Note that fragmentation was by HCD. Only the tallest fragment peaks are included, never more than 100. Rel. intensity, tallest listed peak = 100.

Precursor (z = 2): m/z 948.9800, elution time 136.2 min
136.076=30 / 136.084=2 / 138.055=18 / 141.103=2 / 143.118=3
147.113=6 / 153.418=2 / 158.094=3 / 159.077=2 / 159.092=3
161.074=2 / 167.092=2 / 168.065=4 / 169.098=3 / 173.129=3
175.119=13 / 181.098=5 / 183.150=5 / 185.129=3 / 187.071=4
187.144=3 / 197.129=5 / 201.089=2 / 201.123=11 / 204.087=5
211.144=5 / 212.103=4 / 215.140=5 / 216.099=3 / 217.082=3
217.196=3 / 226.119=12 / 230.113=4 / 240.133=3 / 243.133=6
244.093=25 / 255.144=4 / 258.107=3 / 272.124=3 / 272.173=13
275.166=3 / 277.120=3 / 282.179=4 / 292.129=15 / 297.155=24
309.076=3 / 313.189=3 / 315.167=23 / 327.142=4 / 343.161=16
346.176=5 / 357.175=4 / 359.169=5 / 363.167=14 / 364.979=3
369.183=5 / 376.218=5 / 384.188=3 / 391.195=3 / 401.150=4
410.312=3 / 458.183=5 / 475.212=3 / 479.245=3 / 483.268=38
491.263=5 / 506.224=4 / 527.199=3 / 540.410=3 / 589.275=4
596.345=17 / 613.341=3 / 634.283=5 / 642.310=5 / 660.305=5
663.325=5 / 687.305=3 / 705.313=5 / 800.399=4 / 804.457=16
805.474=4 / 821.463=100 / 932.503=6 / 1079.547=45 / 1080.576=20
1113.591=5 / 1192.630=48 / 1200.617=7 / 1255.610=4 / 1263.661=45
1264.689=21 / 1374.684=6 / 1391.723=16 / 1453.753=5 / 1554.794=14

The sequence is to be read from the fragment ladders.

At charge 2+, a precursor m/z of 948.9800 gives a neutral mass of 1895.945 Da.

Reading from the C-terminal end, the y series starts at water plus a proton (19.018):
y1 175.119: +156.101 = R
y2 272.173: +97.054 = P
y4 483.268: +211.095 = possibly N + P (order not shown)
y5 596.345: +113.077 = L/I
y7 821.463: +225.118 = possibly P + Q (order not shown)
y9 1079.547: +258.084 = maybe E + E
y10 1192.630: +113.083 = L/I
y11 1263.661: +71.031 = A
y12 1391.723: +128.062 = Q
y13 1554.794: +163.071 = Y
Subtracting the last y ion from MH+: 342.16 = a gap that this step does not resolve

Here is the b series, read from the N-terminus and starting from a proton (1.007):
b ion 187.071: +186.064 = possibly W, or A + D, or E + G (order not shown)
b ion 244.093: +57.022 = G
b ion 343.161: +99.068 = V
b ion 506.224: +163.063 = Y
b ion 634.283: +128.059 = Q
b ion 705.313: +71.030 = A

The steps fix {186.064}GVYQAL{258.084}{225.118}L{211.095}PR, where a mass stands for residues that they leave open. Each L may be isoleucine.

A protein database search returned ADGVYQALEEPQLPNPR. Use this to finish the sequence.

186.064: AD, 186.064 by calculation
258.084: EE, 258.085 by calculation
225.118: PQ, 225.111 by calculation
211.095: PN, 211.096 by calculation
Peptide mass: 1895.938 Da (calculated).

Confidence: confident, 99%
Labelled peaks: 175.12 y1; 272.17 y2; 483.27 y4; 596.35 y5; 821.46 y7; 1079.55 y9; 1192.63 y10; 1263.66 y11; 1391.72 y12; 1554.79 y13; 187.07 b2; 244.09 b3; 343.16 b4; 506.22 b5; 634.28 b6; 705.31 b7; 158.09 y1-NH3; 255.14 y2-NH3; 369.18 y3-NH3; 932.50 y8-H2O; 687.31 b7-H2O; 800.40 b8-H2O; 159.08 a2; 216.10 a3; 315.17 a4; 183.15 LP-CO internal; 185.13 AL internal; 211.14 LP internal; 212.10 PN internal; 215.14 LE-CO internal; 226.12 PQ internal; 243.13 LE internal; 272.12 DGV internal; 292.13 YQ internal; 313.19 QAL internal; 363.17 YQA internal; 391.20 VYQ internal; 136.08 immonium Y